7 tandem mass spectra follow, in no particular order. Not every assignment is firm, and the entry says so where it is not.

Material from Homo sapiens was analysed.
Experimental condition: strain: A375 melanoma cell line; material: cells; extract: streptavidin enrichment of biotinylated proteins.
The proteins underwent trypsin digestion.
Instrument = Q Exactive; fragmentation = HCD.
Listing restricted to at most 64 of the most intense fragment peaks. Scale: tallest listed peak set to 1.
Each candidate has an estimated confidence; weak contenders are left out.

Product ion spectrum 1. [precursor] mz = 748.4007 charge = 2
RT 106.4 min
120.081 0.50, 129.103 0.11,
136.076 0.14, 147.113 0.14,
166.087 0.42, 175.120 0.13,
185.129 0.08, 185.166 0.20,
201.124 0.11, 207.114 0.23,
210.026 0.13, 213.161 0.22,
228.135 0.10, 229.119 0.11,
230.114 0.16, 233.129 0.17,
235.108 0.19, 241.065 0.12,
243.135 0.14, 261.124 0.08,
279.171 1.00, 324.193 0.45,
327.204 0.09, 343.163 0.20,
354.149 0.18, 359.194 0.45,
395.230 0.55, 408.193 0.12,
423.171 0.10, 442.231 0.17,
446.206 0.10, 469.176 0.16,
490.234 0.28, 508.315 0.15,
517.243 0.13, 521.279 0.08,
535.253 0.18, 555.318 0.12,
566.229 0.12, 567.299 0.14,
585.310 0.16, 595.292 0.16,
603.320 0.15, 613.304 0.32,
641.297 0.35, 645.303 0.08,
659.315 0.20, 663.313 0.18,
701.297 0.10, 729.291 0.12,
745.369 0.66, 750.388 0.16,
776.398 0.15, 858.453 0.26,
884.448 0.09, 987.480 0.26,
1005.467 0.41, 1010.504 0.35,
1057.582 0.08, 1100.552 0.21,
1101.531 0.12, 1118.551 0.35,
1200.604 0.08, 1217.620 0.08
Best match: SFTQAQLDGGLVLF - 90%
Mass error: +10.0 ppm | Bonds covered: 8 of 13 | Protein match: Chondroitin sulfate proteoglycan 4 (CSPG4, Q6UVK1) | Precursor neutral mass: 1494.787 Da | Peptide ends: one end was not made by the enzyme | Order not shown by the fragments: S1-F2, T3-A5, D8-G10
Peak assignments: {"imm(F)": 120.081, "y1": 166.087, "a2": 207.114, "int. GGL": 228.135, "b2": 235.108, "y2": 279.171, "int. GGLV": 327.204, "int. LDGG": 343.163, "b4-H2O": 446.206, "b5-H2O": 517.243, "b5": 535.253, "b6-H2O": 645.303, "b6": 663.313, "b7": 776.398, "b10": 1005.467, "b11-NH3": 1101.531, "b11": 1118.551, "b12-NH3": 1200.604, "b12": 1217.620}

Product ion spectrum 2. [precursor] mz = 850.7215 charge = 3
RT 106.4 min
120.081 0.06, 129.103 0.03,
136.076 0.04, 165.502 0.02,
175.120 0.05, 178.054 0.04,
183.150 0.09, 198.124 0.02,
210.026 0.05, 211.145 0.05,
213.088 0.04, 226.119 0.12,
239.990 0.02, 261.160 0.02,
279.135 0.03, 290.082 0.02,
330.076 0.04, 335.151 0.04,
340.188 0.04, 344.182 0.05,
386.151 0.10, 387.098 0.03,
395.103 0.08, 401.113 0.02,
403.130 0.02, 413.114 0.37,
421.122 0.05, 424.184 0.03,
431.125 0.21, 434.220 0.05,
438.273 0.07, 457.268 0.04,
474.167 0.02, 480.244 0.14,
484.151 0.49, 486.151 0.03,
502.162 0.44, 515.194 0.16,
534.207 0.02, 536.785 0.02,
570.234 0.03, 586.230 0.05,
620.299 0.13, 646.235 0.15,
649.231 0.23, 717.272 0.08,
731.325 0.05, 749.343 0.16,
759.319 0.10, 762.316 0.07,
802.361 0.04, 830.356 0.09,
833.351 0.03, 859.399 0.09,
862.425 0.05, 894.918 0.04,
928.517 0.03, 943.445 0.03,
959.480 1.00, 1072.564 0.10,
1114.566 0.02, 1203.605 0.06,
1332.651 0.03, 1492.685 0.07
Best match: C[+39.9949]GETAFIAPQC[+57.0215]EMIPIEWVC[+57.0215]R - 35%
Precursor neutral mass: 2549.143 Da
Peak assignments: {"imm(F)": 120.081, "y1": 175.120, "int. IP-CO": 183.150, "int. PQ-CO": 198.124, "int. IP": 211.145, "int. PQ": 226.119, "int. FI": 261.160, "int. C[+57.0215]E": 290.082, "b3": 330.076, "y2": 335.151, "int. PIE": 340.188, "int. PQC[+57.0215]": 386.151, "a4": 403.130, "b4-H2O": 413.114, "int. C[+57.0215]EM": 421.122, "b4": 431.125, "y3": 434.220, "a5": 474.167, "y7++": 480.244, "b5-H2O": 484.151, "b5": 502.162, "int. PQC[+57.0215]E": 515.194, "int. C[+57.0215]EMI": 534.207, "y8++": 536.785, "y4": 620.299, "int. PQC[+57.0215]EM": 646.235, "b6": 649.231, "y5-H2O": 731.325, "y5": 749.343, "int. PQC[+57.0215]EMI": 759.319, "b7": 762.316, "y12-NH3++": 802.361, "b8": 833.351, "y13++": 859.399, "y6": 862.425, "y14++": 894.918, "y7": 959.480, "y8": 1072.564, "y9": 1203.605, "y10": 1332.651, "y11": 1492.685}

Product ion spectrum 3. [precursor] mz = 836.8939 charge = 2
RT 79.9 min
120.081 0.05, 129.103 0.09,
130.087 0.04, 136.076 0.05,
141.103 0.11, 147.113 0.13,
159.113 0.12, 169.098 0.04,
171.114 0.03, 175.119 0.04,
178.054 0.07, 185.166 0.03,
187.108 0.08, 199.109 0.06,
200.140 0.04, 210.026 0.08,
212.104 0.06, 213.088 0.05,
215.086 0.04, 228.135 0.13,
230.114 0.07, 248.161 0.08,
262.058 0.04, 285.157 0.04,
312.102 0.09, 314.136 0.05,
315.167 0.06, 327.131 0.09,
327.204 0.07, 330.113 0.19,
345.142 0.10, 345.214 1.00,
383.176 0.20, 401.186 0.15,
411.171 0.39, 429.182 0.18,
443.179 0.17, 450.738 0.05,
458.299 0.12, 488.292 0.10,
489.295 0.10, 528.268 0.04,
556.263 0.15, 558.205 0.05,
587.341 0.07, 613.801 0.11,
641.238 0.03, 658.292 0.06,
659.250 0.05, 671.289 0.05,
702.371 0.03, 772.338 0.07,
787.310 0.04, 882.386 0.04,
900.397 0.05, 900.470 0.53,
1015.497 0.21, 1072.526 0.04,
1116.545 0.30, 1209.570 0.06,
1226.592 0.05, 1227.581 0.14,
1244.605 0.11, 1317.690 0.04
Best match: C[+39.9949]VSVQTDPTDEIPTK - 70%
Precursor neutral mass: 1671.773 Da
Peak assignments: {"y1-H2O": 129.103, "y1-NH3": 130.087, "y1": 147.113, "int. VS-CO": 159.113, "int. VS-H2O": 169.098, "int. PT-CO": 171.114, "int. VS": 187.108, "int. PT": 199.109, "int. VQ-CO": 200.140, "int. QT-H2O": 212.104, "int. DP": 213.088, "a2": 215.086, "int. VQ": 228.135, "int. QT": 230.114, "y2": 248.161, "b3-H2O": 312.102, "int. TDP": 314.136, "int. SVQ": 315.167, "int. QTD-H2O": 327.131, "y3-H2O": 327.204, "b3": 330.113, "int. QTD": 345.142, "y3": 345.214, "a4": 401.186, "b4-H2O": 411.171, "b4": 429.182, "int. PTDE": 443.179, "y8++": 450.738, "y4": 458.299, "int. PTDEI": 556.263, "y5": 587.341, "y11-H2O++": 613.801, "b6": 658.292, "y6": 702.371, "y8": 900.470, "y9": 1015.497, "y10": 1116.545, "y11-H2O": 1226.592, "y11-NH3": 1227.581, "y11": 1244.605}

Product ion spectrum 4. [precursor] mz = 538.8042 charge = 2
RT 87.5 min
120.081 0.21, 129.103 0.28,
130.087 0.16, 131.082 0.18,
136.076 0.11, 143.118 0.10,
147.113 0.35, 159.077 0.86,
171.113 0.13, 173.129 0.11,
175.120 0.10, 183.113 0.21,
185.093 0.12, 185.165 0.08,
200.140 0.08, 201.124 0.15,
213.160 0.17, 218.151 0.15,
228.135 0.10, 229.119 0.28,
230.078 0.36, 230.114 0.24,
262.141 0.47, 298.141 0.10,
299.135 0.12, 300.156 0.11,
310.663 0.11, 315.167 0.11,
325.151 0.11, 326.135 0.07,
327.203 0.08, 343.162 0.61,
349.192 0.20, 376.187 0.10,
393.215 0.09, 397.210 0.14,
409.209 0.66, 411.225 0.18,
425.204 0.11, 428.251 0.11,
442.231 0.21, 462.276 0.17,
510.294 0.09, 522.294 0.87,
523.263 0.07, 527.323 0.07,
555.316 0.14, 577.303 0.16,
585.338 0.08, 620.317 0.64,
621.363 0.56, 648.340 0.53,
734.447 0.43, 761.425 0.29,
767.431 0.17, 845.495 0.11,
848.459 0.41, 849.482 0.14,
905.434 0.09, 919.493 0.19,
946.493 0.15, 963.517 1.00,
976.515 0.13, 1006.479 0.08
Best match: LNN[+0.9840]LVLFDK - 85% or LN[+0.9840]NLVLFDK - 15%
The peaks do not settle the modification site.
Mass error: +2.3 ppm | Bonds covered: 8 of 8 | Protein match: Small ribosomal subunit protein eS25 (RPS25, P62851) | Precursor neutral mass: 1075.594 Da | Order not shown by the fragments: none
Peak assignments (top candidate): {"imm(F)": 120.081, "y1-H2O": 129.103, "y1-NH3": 130.087, "y1": 147.113, "int. LV-CO": 185.165, "a2": 200.140, "int. N[+0.9840]L-CO": 201.124, "int. LV": 213.160, "b2": 228.135, "int. N[+0.9840]L": 229.119, "int. NN[+0.9840]": 230.078, "y2": 262.141, "a3": 315.167, "b3-H2O": 325.151, "b3-NH3": 326.135, "b3": 343.162, "int. LFD": 376.187, "y3": 409.209, "int. NN[+0.9840]LV": 442.231, "y4": 522.294, "a5": 527.323, "b5": 555.316, "y5": 621.363, "y6": 734.447, "y7": 849.482, "y8-NH3": 946.493, "y8": 963.517}

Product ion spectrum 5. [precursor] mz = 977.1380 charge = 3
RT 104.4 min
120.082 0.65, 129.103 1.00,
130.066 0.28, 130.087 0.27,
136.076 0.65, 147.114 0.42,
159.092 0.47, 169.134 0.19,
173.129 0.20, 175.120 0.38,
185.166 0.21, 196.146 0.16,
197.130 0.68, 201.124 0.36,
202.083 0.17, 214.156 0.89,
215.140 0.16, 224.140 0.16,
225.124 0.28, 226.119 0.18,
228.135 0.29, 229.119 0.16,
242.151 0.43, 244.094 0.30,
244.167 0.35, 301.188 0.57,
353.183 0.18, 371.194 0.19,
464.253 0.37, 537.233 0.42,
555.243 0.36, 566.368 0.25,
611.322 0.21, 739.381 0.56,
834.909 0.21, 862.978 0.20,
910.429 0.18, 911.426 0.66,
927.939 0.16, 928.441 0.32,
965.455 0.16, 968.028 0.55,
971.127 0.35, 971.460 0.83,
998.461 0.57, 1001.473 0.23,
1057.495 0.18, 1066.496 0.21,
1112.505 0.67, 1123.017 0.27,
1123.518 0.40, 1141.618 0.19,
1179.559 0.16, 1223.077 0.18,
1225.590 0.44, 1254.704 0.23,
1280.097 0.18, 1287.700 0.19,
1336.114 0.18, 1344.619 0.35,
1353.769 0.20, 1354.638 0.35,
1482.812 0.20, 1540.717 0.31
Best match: QLENSLNEFGEKWELNSGDGAFYGPK - 90%
Mass error: +12.1 ppm | Bonds covered: 20 of 25 | Precursor neutral mass: 2928.392 Da | Order not shown by the fragments: Q1-L2, N7-E8, G10-E11, G18-D19, G20-A21
Peak assignments: {"imm(F)": 120.082, "y1-H2O": 129.103, "y1-NH3": 130.087, "imm(Y)": 136.076, "y1": 147.114, "imm(W)": 159.092, "int. SL-CO": 173.129, "int. SL": 201.124, "int. NS": 202.083, "a2": 214.156, "b2-H2O": 224.140, "b2-NH3": 225.124, "int. LN": 228.135, "b2": 242.151, "int. EN": 244.094, "y2": 244.167, "y3": 301.188, "b3-H2O": 353.183, "b3": 371.194, "y4": 464.253, "b5-NH3": 555.243, "y5": 611.322, "y7": 739.381, "y15++": 834.909, "b8-H2O": 910.429, "y9": 911.426, "y17++": 927.939, "b8": 928.441, "precursor-H2O+++": 971.127, "precursor-NH3+++": 971.460, "y10": 998.461, "y18++": 1001.473, "b9-H2O": 1057.495, "y11": 1112.505, "y20++": 1123.017, "y20++ isotope": 1123.518, "y21++": 1179.559, "y22++": 1223.077, "y12": 1225.590, "y23++": 1280.097, "y24-NH3++": 1336.114, "y24++": 1344.619, "y13": 1354.638, "y14": 1540.717}

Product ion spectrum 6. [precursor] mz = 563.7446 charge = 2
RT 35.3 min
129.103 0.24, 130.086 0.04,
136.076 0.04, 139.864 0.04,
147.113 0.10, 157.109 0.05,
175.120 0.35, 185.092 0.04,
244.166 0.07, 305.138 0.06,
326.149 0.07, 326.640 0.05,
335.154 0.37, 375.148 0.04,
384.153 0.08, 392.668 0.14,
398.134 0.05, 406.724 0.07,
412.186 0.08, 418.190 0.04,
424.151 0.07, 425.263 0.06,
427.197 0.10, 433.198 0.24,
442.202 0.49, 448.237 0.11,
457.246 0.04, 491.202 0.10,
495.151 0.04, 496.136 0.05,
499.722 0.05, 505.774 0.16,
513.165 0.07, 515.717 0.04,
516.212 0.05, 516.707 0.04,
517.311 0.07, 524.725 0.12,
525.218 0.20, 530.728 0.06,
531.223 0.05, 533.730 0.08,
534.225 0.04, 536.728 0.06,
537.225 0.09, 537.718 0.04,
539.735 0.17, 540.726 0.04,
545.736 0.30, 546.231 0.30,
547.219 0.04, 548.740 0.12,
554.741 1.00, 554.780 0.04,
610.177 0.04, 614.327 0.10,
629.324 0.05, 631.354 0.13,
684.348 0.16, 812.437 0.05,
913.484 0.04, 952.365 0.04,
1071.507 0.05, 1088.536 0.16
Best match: QDVDNASLAR with a calcium ion in place of two protons (+37.947 Da) (unlocalised) - 90%
Protein match: Vimentin (VIM, P08670) | Precursor neutral mass: 1125.475 Da
Peak assignments: {"y1-H2O": 157.109, "y1": 175.120, "y7-NH3++": 384.153, "y7++": 392.668, "y8-H2O++": 433.198, "y8++": 442.202, "y9-NH3++": 491.202, "b4": 496.136, "y5": 517.311, "precursor-H2O++": 554.741, "b5": 610.177, "y6-NH3": 614.327, "y6": 631.354, "b9": 952.365}

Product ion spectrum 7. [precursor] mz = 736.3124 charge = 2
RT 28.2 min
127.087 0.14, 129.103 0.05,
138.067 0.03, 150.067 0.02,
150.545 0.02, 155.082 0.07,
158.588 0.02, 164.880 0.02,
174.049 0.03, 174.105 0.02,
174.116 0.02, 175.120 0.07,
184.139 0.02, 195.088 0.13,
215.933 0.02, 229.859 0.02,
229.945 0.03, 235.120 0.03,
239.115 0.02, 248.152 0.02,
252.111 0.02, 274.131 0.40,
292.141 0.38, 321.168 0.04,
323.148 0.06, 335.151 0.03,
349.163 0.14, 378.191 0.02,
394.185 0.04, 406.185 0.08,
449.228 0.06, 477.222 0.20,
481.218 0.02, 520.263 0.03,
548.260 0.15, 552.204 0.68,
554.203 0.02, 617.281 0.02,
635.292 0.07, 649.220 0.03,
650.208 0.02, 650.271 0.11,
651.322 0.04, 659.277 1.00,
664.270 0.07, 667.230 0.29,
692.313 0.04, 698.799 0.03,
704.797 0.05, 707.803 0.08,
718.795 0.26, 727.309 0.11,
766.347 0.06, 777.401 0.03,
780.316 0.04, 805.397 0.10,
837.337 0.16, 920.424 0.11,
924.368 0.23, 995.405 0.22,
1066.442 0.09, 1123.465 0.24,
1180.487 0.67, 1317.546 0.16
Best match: GPHGGAASGLN[+0.9840]GC[+57.0215]C[+57.0215]R - 99%
Mass error: +0.7 ppm | Bonds covered: 13 of 14 | Protein match: Cancer/testis antigen 1 (CTAG1A, P78358) | Precursor neutral mass: 1470.610 Da | Order not shown by the fragments: G12-C13
Peak assignments: {"a2": 127.087, "b2": 155.082, "y1": 175.120, "int. HG": 195.088, "int. PH": 235.120, "int. HGG": 252.111, "b3-H2O": 274.131, "b3": 292.141, "a4": 321.168, "int. HGGA": 323.148, "y2": 335.151, "b4": 349.163, "a5": 378.191, "b5": 406.185, "a6": 449.228, "b6": 477.222, "a7": 520.263, "b7": 548.260, "y4": 552.204, "b8-H2O": 617.281, "b8": 635.292, "y5-NH3": 650.208, "y13-H2O++": 650.271, "y13++": 659.277, "y5": 667.230, "b9": 692.313, "y14-H2O++": 698.799, "y14++": 707.803, "precursor-H2O++": 727.309, "a10": 777.401, "y6": 780.316, "b10": 805.397, "y7": 837.337, "b11": 920.424, "y8": 924.368, "y9": 995.405, "y10": 1066.442, "y11": 1123.465, "y12": 1180.487, "y13": 1317.546}